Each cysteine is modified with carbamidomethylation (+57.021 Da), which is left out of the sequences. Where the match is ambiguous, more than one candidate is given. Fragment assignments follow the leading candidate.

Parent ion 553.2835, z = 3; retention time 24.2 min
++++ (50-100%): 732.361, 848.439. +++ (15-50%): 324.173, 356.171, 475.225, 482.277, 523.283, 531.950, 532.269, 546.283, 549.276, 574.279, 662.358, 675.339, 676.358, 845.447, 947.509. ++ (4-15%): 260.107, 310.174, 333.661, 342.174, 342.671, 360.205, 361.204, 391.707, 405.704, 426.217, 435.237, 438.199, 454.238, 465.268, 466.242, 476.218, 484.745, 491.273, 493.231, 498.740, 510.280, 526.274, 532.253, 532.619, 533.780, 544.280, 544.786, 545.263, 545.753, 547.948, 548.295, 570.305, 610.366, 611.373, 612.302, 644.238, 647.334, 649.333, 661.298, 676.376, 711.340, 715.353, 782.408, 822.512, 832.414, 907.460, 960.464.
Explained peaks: {"435.237": "y3 +PYR", "549.276": "y4 +N", "662.358": "y5 +L", "848.439": "y6 +W", "947.509": "y7 +V", "649.333": "y10++ +NVH", "574.279": "b5", "711.340": "b6 +H", "356.171": "b6++", "405.704": "b7++ +V", "498.740": "b8++ +W", "612.302": "b10++ +LN", "532.253": "y4-NH3", "510.280": "b5-CH4SO", "647.334": "b6-CH4SO", "546.283": "b9-H2O++", "531.950": "precursor-CH4SO+++"}
Matches:
#1 RGM(+15.99)NVHVWLNPYR [99%]
PTMs: oxidation on M3 | Elemental formula: C74H112N24O18S | Matched intensity: 37% | Order taken from the database: R1-M3, N4-V5, P11-R13
Likely interfering peptide: AGMLGSIDANR/2 at m/z 552.78, with b3 260.107, y4 475.225, y6 675.339, y7 732.361, y8 845.447

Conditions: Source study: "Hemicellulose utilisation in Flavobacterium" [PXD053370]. Species of origin: Flavobacterium sp. F52. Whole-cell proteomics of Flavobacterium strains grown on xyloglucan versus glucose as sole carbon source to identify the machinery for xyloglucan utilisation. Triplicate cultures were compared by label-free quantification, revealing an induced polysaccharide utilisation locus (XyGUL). Conditions of this sample: strain: DSM2064 (UW101); material: whole cells; medium: minimal A medium with xyloglucan. Protein digestion was performed with trypsin. Acquisition was done on Orbitrap Fusion.